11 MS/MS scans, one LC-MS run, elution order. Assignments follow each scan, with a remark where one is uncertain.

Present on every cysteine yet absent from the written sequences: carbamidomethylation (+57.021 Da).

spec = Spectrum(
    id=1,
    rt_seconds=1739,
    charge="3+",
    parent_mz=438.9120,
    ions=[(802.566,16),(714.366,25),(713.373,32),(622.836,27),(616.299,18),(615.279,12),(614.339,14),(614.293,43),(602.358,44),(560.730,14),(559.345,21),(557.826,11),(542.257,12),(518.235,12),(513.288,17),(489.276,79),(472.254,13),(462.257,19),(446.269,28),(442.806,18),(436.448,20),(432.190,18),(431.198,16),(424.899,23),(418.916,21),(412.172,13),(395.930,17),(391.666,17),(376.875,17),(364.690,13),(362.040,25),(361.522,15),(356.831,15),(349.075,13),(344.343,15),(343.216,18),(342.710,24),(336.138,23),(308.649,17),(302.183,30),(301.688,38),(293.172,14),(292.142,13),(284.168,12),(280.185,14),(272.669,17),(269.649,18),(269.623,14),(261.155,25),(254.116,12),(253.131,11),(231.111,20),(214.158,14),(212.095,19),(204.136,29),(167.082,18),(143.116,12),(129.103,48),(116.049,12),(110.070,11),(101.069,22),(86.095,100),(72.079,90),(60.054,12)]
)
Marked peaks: 204.14 = y2, 261.16 = y3, 489.28 = y5, 602.36 = y6, 301.69 = y6++, 557.83 = y11++, 614.29 = b6, 713.37 = b7, 129.10 = y1-H2O, 472.25 = y5-NH3, 293.17 = y6-NH3++, 342.71 = y7-NH3++, 72.08 = immonium V, 86.10 = immonium L/I
Hits:
#1 AEKPGMVIGK[+43.0058]GGK (confidence 0.90)
Mods: carbamylation on K10
Formula: C56H99N17O17S
Calculated mass: 1313.7126 Da
Precursor mass error: +1.2 ppm
Protein: Small ribosomal subunit protein uS3 (rps3P, I3R7Q3)
Position in protein: 48-60
Order not fixed by the main ion series: A1-E2, K3-M6, G9-K10, G12-K13

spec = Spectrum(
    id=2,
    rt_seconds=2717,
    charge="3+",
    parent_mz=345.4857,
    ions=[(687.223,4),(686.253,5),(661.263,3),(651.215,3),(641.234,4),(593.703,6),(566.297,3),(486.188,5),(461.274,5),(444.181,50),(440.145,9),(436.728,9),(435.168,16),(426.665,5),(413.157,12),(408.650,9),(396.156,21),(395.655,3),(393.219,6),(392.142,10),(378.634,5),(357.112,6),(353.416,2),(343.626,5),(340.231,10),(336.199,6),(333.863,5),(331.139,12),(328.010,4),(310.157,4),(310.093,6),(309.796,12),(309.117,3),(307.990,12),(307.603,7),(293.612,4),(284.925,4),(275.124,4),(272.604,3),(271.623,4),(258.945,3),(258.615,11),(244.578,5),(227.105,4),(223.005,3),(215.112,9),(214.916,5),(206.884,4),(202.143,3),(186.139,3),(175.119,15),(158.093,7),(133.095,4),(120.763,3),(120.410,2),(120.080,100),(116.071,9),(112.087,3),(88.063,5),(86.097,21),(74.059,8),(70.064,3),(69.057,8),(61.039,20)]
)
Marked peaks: 175.12 = y1, 88.06 = y1++, 393.22 = y3, 661.26 = y5, 331.14 = y5++, 395.66 = y6++, 444.18 = y7++, 158.09 = y1-NH3, 435.17 = y7-H2O++, 70.06 = immonium P, 74.06 = immonium T, 120.08 = immonium F
Hits:
#1 FPETEAFR and a potassium ion in place of a proton (+37.956 Da), position not fixed by the fragments (confidence 0.90)
Protein: ABC-type iron(III) transport system,substrate-binding protein (sfuA, I3R5I9)
Position in protein: 202-209

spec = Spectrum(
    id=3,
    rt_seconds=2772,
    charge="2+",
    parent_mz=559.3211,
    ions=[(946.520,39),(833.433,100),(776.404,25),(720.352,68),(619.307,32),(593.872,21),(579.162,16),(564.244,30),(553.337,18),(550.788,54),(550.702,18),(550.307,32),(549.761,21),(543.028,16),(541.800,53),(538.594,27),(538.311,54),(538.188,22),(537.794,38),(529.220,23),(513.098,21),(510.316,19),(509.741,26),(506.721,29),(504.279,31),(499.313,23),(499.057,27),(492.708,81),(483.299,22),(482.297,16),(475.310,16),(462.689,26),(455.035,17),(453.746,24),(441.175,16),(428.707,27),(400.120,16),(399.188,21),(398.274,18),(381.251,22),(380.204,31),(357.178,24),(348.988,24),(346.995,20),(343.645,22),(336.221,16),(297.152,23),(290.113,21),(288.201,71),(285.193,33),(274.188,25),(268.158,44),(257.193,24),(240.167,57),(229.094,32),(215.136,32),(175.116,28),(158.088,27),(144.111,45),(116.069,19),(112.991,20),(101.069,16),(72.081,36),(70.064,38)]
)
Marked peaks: 175.12 = y1, 288.20 = y2, 504.28 = y4, 619.31 = y5, 720.35 = y6, 833.43 = y7, 946.52 = y8, 285.19 = b2, 398.27 = b3, 381.25 = b3-NH3, 482.30 = b4-NH3, 144.11 = a1, 257.19 = a2, 550.31 = precursor-H2O++
Hits:
#1 K[+43.0058]LLTDTDIR (confidence 0.85)
#2 anything else (confidence 0.15)
Mods: carbamylation on K1
Formula: C47H84N14O17
Calculated mass: 1116.6139 Da
Precursor mass error: +12.3 ppm
Protein: AsnC family transcriptional regulator (lrp, I3R177)
Position in protein: 121-129
Order not fixed by the main ion series: T6-D7

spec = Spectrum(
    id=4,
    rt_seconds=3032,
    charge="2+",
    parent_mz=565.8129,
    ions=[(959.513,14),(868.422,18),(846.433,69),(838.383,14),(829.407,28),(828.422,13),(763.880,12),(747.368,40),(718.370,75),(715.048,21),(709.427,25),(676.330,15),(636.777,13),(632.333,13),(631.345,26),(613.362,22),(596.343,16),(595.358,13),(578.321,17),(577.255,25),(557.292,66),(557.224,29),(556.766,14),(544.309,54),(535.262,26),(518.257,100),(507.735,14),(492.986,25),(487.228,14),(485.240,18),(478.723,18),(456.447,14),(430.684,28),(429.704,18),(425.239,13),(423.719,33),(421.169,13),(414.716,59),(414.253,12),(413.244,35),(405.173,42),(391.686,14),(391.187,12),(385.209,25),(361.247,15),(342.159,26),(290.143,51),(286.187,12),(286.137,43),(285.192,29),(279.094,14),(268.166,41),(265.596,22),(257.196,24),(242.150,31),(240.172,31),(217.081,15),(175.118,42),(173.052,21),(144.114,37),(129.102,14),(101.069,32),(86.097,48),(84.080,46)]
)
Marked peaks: 175.12 = y1, 290.14 = y2, 405.17 = y3, 518.26 = y4, 631.35 = y5, 718.37 = y6, 846.43 = y7, 423.72 = y7++, 959.51 = y8, 285.19 = b2, 413.24 = b3, 613.36 = b5, 828.42 = y7-H2O, 829.41 = y7-NH3, 414.72 = y7-H2O++, 268.17 = b2-NH3, 595.36 = b5-H2O, 596.34 = b5-NH3, 709.43 = b6-NH3, 144.11 = a1, 257.20 = a2, 557.29 = precursor-NH3++, 242.15 = LQ internal, 86.10 = immonium L/I
Hits:
#1 K[+43.0058]LQSILDDR (confidence 0.90)
Mods: carbamylation on K1
Formula: C47H83N15O17
Calculated mass: 1129.6091 Da
Precursor mass error: +1.9 ppm
Protein: Dihydroxyacetone kinase (dhaK, I3R503)
Position in protein: 274-282
Order not fixed by the main ion series: none

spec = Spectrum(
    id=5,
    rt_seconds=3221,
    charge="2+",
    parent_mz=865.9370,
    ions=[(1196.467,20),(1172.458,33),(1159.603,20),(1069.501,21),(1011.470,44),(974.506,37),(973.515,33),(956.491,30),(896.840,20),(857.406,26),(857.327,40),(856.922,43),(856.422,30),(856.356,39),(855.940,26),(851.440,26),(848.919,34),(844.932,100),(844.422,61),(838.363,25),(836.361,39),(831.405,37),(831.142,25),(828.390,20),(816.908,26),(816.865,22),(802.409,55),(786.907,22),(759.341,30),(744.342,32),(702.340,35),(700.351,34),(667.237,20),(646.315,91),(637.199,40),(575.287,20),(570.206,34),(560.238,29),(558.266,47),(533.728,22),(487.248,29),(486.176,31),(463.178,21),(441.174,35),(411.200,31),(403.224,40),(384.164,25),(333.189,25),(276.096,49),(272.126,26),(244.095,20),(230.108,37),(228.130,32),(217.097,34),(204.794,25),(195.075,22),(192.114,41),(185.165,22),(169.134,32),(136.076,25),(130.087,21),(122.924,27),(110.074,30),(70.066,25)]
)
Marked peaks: 575.29 = y6, 646.32 = y7, 802.41 = y9, 973.52 = y10, 1159.60 = y11, 786.91 = y15++, 558.27 = y6-NH3, 956.49 = y10-NH3, 856.92 = precursor-H2O++, 857.41 = precursor-NH3++
Hits:
#1 TGGINEWK[+43.0058]GVASGNAAR (confidence 0.40)
#2 anything else (confidence 0.60)

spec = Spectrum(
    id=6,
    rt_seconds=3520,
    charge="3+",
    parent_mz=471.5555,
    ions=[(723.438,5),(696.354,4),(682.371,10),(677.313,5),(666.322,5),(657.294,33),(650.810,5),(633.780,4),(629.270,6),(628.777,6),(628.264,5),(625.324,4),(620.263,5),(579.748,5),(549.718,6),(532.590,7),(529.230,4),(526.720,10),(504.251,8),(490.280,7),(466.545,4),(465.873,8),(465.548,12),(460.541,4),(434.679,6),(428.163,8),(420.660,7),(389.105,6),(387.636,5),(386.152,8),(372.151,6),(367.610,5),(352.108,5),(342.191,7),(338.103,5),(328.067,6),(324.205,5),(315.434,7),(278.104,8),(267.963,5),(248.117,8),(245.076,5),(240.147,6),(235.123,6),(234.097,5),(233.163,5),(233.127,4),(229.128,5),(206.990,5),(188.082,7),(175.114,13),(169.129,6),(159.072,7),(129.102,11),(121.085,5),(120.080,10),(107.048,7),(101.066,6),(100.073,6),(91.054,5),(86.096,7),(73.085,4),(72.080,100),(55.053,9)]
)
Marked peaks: 628.78 = y10++, 657.29 = y11++, 625.32 = y5-NH3, 526.72 = y8-H2O++, 620.26 = y10-NH3++, 129.10 = a2, 465.55 = precursor-H2O+++, 465.87 = precursor-NH3+++, 72.08 = immonium V, 86.10 = immonium L/I, 120.08 = immonium F
Hits:
#1 VGVSNFEPEQLR with a calcium ion in place of two protons (+37.947 Da) (unlocalised) (confidence 0.30)
#2 anything else (confidence 0.70)

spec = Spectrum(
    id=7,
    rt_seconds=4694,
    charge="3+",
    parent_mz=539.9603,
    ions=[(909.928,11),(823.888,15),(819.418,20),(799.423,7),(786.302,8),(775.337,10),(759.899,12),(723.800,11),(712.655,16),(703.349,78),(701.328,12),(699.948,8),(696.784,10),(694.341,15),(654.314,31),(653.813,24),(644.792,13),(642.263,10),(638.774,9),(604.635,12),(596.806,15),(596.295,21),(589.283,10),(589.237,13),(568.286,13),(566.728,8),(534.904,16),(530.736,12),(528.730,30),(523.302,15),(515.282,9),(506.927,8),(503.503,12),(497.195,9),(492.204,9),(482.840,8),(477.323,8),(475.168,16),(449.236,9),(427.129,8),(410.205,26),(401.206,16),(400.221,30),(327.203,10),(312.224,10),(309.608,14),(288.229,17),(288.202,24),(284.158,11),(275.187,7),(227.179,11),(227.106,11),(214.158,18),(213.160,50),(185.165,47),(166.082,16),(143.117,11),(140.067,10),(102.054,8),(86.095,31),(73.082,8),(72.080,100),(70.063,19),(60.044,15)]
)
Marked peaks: 288.20 = y2, 589.28 = y5, 799.42 = y7, 400.22 = y7++, 653.81 = y12++, 703.35 = y13++, 759.90 = y14++, 506.93 = y14+++, 213.16 = b2, 312.22 = b3, 449.24 = b4, 819.42 = b8, 694.34 = y13-H2O++, 185.17 = a2, 70.06 = immonium P, 72.08 = immonium V, 86.10 = immonium L/I, 102.05 = immonium E, 73.08 = immonium V isotope, 654.31 = y12++ isotope
Hits:
#1 VLVDGAIEPLGDELR with a sodium ion in place of a proton (+21.982 Da); the site is not settled (confidence 0.90)

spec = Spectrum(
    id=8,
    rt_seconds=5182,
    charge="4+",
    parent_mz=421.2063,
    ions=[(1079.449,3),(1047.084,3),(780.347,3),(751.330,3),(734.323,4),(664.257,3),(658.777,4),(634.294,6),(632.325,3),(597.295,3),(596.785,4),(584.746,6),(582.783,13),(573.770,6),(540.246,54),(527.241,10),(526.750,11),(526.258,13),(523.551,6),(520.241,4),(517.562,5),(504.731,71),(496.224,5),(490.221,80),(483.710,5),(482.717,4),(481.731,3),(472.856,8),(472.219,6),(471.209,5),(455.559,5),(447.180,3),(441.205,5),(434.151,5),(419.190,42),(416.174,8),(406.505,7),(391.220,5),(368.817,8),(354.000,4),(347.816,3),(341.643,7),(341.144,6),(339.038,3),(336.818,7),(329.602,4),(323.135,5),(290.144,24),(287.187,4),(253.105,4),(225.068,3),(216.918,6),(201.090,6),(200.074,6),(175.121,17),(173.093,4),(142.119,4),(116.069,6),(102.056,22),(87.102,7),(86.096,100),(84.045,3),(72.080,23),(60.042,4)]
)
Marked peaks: 175.12 = y1, 290.14 = y2, 419.19 = y3, 490.22 = y4, 634.29 = y11++, 734.32 = y13++, 780.35 = b7, 201.09 = y3-H2O++, 472.22 = y4-H2O, 173.09 = TA internal, 72.08 = immonium V, 84.05 = immonium E-H2O, 86.10 = immonium L/I, 102.06 = immonium E
Hits:
#1 LTAEVEVVEALAEDR with a calcium ion in place of two protons (+37.947 Da) (unlocalised) (confidence 0.90)

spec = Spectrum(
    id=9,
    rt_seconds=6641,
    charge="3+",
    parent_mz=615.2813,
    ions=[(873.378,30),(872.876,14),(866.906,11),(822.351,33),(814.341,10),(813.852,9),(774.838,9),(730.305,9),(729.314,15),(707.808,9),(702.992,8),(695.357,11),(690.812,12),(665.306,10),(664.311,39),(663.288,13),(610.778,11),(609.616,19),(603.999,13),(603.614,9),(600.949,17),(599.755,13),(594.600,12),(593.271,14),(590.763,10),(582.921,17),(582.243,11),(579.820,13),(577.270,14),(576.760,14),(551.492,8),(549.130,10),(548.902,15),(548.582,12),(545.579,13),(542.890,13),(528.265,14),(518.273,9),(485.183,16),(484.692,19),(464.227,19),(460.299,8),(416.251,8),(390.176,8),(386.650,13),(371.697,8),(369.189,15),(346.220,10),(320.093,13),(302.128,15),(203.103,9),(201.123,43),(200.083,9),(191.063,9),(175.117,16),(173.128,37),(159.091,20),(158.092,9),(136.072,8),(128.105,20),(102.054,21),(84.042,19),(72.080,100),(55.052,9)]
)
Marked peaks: 175.12 = y1, 464.23 = y4, 593.27 = y5, 664.31 = y6, 729.31 = y13++, 822.35 = y14++, 872.88 = y15++, 201.12 = b2, 158.09 = y1-NH3, 390.18 = y3-NH3, 369.19 = b3-H2O, 173.13 = a2, 72.08 = immonium V, 102.05 = immonium E, 159.09 = immonium W, 873.38 = y15++ isotope
Hits:
#1 VTWDEALDLVAEGMTR with a calcium ion in place of two protons (+37.947 Da); the site is not settled (confidence 0.40)
#2 anything else (confidence 0.60)

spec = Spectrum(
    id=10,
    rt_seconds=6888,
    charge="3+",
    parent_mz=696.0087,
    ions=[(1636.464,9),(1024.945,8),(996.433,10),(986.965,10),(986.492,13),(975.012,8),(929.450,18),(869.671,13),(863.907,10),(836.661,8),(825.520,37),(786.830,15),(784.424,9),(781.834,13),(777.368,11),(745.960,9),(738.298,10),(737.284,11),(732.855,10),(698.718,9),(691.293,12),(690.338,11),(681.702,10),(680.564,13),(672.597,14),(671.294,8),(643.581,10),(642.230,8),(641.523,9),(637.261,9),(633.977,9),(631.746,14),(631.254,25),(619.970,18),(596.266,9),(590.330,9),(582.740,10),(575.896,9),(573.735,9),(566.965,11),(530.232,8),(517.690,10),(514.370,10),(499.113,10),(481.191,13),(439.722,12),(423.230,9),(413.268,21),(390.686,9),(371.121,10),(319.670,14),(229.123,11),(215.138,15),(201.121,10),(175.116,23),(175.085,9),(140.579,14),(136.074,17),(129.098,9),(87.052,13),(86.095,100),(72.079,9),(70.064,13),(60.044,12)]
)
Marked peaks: 175.12 = y1, 514.37 = y4, 825.52 = y7, 413.27 = y7++, 929.45 = y15++, 619.97 = y15+++, 986.97 = y16++, 201.12 = a2, 690.34 = precursor-NH3+++, 70.06 = immonium P, 72.08 = immonium V, 86.10 = immonium L/I, 136.07 = immonium Y
Hits:
#1 IDYETMLEIDPDVILLR and a calcium ion in place of two protons (+37.947 Da), position not fixed by the fragments (confidence 0.40)
#2 anything else (confidence 0.60)

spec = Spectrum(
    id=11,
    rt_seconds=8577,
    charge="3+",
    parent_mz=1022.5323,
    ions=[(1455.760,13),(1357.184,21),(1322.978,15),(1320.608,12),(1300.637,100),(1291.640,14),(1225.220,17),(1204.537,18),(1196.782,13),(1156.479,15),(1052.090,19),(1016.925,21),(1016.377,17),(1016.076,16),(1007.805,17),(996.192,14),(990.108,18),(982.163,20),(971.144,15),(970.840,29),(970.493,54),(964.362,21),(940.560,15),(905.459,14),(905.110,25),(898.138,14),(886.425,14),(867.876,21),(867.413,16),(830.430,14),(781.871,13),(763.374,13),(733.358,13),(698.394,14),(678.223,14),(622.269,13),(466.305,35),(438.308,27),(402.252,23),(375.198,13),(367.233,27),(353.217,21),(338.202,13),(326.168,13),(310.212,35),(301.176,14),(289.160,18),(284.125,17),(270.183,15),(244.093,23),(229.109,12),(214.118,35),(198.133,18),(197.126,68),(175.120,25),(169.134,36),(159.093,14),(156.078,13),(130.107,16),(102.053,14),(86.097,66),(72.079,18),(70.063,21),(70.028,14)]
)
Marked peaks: no assignments
Hits: no confident match

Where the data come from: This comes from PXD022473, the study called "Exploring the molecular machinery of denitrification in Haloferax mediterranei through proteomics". The sample was prepared from Haloferax mediterranei ATCC 33500. The sample: strain: R-4 (ATCC 33500); material: membrane fraction (detergent micelles); genotype: wild type; treatment: anaerobic with 50 mM nitrate (denitrifying); time: 6 days anaerobic incubation; medium: 20% salt water with 0.5% yeast extract; extract: Triton X-100 solubilised membrane proteins; method: reversed-phase peptide LC, positive ESI QTOF, Auto MS/MS. Protein cleavage by trypsin. Method used for fragmentation: CID.